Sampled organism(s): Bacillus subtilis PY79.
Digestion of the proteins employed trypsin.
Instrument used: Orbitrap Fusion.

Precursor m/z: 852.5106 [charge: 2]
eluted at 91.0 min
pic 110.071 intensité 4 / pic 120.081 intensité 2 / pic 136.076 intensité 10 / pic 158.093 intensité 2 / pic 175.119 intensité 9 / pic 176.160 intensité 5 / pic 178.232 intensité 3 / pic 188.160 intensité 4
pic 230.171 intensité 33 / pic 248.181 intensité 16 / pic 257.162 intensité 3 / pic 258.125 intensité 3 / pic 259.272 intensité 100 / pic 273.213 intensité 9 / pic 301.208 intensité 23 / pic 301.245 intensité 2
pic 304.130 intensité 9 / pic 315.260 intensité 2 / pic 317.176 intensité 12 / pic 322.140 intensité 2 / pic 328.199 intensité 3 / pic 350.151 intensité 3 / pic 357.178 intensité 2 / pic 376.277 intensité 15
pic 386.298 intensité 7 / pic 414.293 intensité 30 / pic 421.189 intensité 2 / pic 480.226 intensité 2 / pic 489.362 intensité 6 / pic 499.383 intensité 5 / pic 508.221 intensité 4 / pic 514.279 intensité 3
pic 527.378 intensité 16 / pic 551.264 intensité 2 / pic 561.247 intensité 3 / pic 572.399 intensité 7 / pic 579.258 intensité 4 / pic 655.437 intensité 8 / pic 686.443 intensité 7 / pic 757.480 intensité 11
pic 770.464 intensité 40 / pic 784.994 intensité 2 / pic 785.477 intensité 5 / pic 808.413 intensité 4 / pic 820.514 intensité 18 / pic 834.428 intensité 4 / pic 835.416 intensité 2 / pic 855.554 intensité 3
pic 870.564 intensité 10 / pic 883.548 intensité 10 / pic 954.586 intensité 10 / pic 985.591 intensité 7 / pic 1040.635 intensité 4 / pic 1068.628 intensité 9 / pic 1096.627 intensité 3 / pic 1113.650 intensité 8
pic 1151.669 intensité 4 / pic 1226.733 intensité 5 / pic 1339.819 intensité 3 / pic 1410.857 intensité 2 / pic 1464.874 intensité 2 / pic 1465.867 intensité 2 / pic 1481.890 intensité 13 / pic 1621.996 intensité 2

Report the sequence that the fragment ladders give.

Given a precursor m/z of 852.5106 and a charge of 2+, the neutral mass equals 1703.007 Da.

b series, read from the N-terminus, starting from a proton (1.007):
b1 301.208: +300.201 = A with the terminal +229.16
b2 414.293: +113.085 = L/I
b3 527.378: +113.085 = L/I
b4 655.437: +128.059 = Q
b5 770.464: +115.027 = D
b6 883.548: +113.084 = L/I
b7 954.586: +71.038 = A
b8 1068.628: +114.042 = N
Difference between MH+ less water and the last b ion: 617.38 = residues not identified by this step

These singly charged ions give only part of the sequence: [+229.1629]-ALLQDLAN{617.38}. Any L could be I.

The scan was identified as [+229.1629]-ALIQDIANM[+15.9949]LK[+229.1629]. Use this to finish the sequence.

617.38 = M[+15.9949]LK[+229.1629] (calculated 617.377)
The whole peptide comes to 1703.006 Da, against 1703.007 measured.

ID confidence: very high, 99%
Annotated peaks: 376.277 y1, 489.362 y2, 301.208 b1, 414.293 b2, 527.378 b3, 655.437 b4, 770.464 b5, 883.548 b6, 954.586 b7, 1068.628 b8, 572.399 y3-CH4SO, 686.443 y4-CH4SO, 757.480 y5-CH4SO, 870.564 y6-CH4SO, 985.591 y7-CH4SO, 1113.650 y8-CH4SO, 1226.733 y9-CH4SO, 1339.819 y10-CH4SO, 1151.669 b9-CH4SO, 273.213 a1, 386.298 a2, 499.383 a3, 855.554 a6, 1040.635 a8, 820.514 prec-CH4SO^2, 357.178 internal IQD, 230.171 cleaved tag